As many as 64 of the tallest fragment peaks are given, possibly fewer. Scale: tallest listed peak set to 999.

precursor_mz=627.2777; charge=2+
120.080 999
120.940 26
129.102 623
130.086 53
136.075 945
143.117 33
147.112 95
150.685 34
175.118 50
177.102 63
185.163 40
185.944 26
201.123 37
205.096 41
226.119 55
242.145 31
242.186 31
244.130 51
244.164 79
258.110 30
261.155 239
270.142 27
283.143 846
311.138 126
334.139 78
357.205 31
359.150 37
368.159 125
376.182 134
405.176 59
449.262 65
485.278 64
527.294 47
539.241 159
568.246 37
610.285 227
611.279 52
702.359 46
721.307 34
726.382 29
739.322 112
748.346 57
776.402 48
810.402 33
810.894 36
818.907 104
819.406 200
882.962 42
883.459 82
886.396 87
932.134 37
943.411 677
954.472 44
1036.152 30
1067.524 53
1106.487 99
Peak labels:
- 147.112: y1
- 261.155: y2
- 376.182: y3
- 539.241: y4
- 610.285: y5
- 739.322: y6
- 886.396: y7
- 943.411: y8
- 311.138: b2
- 368.159: b3
- 129.102: y1-H2O
- 130.086: y1-NH3
- 244.130: y2-NH3
- 721.307: y6-H2O
- 283.143: a2
- 177.102: GF-CO internal
- 205.096: GF internal
- 334.139: GFE internal
- 405.176: GFEA internal
- 120.080: immonium F
- 136.075: immonium Y
What it could be: {"FYGFEAYDNK": 0.99}
Modifications: none
Elemental formula: C60H76N12O18
Matched intensity: 77%
Observed mass: 1252.541 Da

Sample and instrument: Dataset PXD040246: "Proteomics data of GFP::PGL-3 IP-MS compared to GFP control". Sample origin: Caenorhabditis elegans. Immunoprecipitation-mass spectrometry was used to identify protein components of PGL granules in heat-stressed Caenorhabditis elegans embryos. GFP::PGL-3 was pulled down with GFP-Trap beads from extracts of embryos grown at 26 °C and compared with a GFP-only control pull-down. Experimental condition: material: embryos; treatment: heat stress (26 °C); extract: GFP-Trap immunoprecipitation. Protease used: trypsin. Acquisition details: instrument Orbitrap Exploris 480, fragmentation HCD.